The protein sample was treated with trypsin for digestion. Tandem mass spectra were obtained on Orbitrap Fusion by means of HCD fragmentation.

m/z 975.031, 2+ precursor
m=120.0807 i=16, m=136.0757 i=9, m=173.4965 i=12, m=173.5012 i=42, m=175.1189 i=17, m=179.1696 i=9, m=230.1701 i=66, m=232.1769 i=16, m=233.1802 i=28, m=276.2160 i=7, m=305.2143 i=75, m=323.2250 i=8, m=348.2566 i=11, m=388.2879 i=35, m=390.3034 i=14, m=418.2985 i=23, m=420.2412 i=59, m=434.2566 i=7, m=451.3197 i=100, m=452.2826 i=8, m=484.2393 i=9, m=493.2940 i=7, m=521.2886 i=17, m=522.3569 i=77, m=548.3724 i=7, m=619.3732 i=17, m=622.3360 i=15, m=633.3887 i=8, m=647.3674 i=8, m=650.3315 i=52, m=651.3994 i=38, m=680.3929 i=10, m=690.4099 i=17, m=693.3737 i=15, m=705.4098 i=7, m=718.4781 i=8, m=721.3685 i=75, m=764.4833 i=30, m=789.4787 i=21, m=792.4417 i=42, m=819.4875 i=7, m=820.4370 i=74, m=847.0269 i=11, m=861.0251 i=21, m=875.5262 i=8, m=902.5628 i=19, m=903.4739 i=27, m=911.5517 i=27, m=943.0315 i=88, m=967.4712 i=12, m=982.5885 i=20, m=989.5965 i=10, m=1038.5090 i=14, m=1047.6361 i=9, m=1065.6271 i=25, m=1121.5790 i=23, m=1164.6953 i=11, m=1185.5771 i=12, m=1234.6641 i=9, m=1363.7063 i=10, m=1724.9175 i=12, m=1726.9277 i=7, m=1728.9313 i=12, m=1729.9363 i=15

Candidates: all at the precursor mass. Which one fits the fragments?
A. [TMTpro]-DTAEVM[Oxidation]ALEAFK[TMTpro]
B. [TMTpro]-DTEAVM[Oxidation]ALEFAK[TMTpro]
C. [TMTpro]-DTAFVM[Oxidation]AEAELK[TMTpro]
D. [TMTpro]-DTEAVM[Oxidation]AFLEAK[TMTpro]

[TMTpro]-DTEAVM[Oxidation]AFLEAK[TMTpro], candidate D. Count of matched b and y ions: 9 for A, 11 for B, 5 for C and 14 for D.

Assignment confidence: 99%
Marked peaks:
* 120.0807 = imm(F)
* 305.2143 = tag ion
* 420.2412 = b1
* 451.3197 = y1
* 493.2940 = a2
* 521.2886 = b2
* 522.3569 = y2
* 622.3360 = a3
* 633.3887 = y3-18
* 650.3315 = b3
* 651.3994 = y3
* 693.3737 = a4
* 721.3685 = b4
* 764.4833 = y4
* 792.4417 = a5
* 820.4370 = b5
* 903.4739 = b6-64
* 911.5517 = y5
* 943.0315 = parent-64^2+
* 967.4712 = b6
* 982.5885 = y6
* 1038.5090 = b7
* 1065.6271 = y7-64
* 1121.5790 = b8-64
* 1164.6953 = y8-64
* 1185.5771 = b8
* 1234.6641 = b9-64
* 1363.7063 = b10-64